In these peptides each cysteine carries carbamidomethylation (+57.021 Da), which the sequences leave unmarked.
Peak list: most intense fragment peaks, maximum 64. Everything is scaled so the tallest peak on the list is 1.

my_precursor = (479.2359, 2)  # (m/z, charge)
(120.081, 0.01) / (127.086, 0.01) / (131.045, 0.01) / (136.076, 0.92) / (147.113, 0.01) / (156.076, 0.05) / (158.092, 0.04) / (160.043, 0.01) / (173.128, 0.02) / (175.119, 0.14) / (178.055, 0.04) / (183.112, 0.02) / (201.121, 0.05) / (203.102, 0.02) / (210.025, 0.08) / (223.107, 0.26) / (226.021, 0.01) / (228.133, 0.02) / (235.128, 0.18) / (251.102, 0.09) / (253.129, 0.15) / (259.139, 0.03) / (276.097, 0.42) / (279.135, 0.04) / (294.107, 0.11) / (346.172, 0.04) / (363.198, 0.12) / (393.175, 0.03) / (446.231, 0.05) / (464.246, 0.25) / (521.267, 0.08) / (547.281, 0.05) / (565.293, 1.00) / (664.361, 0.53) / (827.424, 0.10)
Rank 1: [+43.0058]-SYVTTSTR
Confidence: fairly confident, 90%
Mods: carbamylation on the N-terminus
Precursor error: +1.0 ppm
Share of listed intensity explained: 79%
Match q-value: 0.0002
Protein: Vimentin (VIM, P08670)
Protein's organism: Homo sapiens
Observed mass: 956.457 Da
Order taken from the database: S6-T7
Peak identities: b1 = 131.045; imm Y = 136.076; y1-17 = 158.092; int. VT-28 = 173.128; y1 = 175.119; int. VT-18 = 183.112; int. VT = 201.121; int. TT = 203.102; y2-17 = 259.139; b2-18 = 276.097; b2 = 294.107; y3-17 = 346.172; y3 = 363.198; b3 = 393.175; y4-18 = 446.231; y4 = 464.246; y5-18 = 547.281; y5 = 565.293; y6 = 664.361; y7 = 827.424

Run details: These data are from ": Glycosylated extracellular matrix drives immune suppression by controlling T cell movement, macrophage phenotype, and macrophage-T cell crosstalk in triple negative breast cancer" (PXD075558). This sample is of Homo sapiens origin. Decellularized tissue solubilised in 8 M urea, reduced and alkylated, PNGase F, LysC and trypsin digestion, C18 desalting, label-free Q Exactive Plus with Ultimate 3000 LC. Proteolysis was carried out with trypsin.